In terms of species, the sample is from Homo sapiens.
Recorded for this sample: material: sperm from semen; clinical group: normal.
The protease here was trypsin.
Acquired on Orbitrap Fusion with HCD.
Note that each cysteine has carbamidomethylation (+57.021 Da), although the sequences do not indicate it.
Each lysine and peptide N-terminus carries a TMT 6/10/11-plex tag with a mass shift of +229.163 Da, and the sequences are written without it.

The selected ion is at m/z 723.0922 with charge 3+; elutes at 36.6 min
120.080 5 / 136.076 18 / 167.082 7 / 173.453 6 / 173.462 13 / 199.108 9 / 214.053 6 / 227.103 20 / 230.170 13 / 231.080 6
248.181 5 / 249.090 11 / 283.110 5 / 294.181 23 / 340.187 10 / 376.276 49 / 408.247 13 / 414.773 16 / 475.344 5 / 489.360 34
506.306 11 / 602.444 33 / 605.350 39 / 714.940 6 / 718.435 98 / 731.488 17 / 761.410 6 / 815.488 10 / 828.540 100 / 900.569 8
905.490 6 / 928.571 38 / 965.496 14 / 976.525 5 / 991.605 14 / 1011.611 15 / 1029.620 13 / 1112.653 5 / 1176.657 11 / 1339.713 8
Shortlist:
1. LFDLPITM[Oxidation]YPELLK | high
Elemental formula: C98[13C]8H169N17[15N]2O26S
Explained intensity: 81%
Cleavages seen: 11 of 13
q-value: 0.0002
Organism: Homo sapiens
Precursor neutral mass: 2166.255 Da
Fragment matches:
mz,ion
120.080,imm. F
136.076,imm. Y
199.108,int. PE-CO
227.103,int. PE
230.170,whole tag
231.080,int. TM[Oxidation]-H2O
249.090,int. TM[Oxidation]
340.187,int. PEL
376.276,y1
414.773,y5 2+
489.360,y2
602.444,y3
605.350,b3
718.435,b4
731.488,y4
815.488,b5
828.540,y5
928.571,b6
991.605,y6
1011.611,b7-H2O
1029.620,b7
1112.653,b8-CH4SO
1176.657,b8
1339.713,b9